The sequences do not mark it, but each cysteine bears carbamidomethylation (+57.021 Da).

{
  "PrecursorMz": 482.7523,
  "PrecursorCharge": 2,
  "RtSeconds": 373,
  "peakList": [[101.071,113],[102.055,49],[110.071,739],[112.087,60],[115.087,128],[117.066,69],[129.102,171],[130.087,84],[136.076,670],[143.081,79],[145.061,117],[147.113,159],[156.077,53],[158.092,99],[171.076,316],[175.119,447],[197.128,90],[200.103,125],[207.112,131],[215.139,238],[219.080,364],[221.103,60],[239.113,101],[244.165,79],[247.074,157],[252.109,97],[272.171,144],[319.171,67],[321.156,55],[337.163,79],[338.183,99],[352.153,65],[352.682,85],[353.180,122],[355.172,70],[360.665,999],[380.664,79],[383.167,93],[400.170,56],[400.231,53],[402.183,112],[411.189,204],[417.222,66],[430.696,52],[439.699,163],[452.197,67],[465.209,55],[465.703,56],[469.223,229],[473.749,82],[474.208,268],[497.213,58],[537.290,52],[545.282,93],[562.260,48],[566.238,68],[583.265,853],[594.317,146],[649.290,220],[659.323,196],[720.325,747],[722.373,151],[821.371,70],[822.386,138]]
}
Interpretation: EIQGHQPR 99%
Mods: none
Intensity explained: 24%
Source protein: Spectrin beta chain, non-erythrocytic 1 (SPTBN1, Q01082)
Residues: 1533-1540
Organism: Homo sapiens
Order taken from the database: E1-I2
Peak labels: [(175.12, "y1 +R"), (272.17, "y2 +P"), (400.23, "y3 +Q"), (537.29, "y4 +H"), (594.32, "y5 +G"), (722.37, "y6 +Q"), (158.09, "y1-NH3"), (353.18, "b3-H2O"), (411.19, "b4-NH3"), (102.06, "a1"), (215.14, "a2"), (473.75, "precursor-H2O(2+)"), (101.07, "immonium Q"), (110.07, "immonium H"), (112.09, "immonium R-NH3")]

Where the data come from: Material from Homo sapiens was analysed. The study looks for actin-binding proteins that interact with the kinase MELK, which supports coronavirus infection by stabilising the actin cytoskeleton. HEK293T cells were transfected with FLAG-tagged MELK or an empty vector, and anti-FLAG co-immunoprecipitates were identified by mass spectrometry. Experimental condition: strain: HEK293T; material: cell lysate; extract: anti-FLAG immunoprecipitate, 3×FLAG peptide eluate; time: 48 h after transfection. enzyme=trypsin. Instrument = Q Exactive HF; fragmentation = HCD.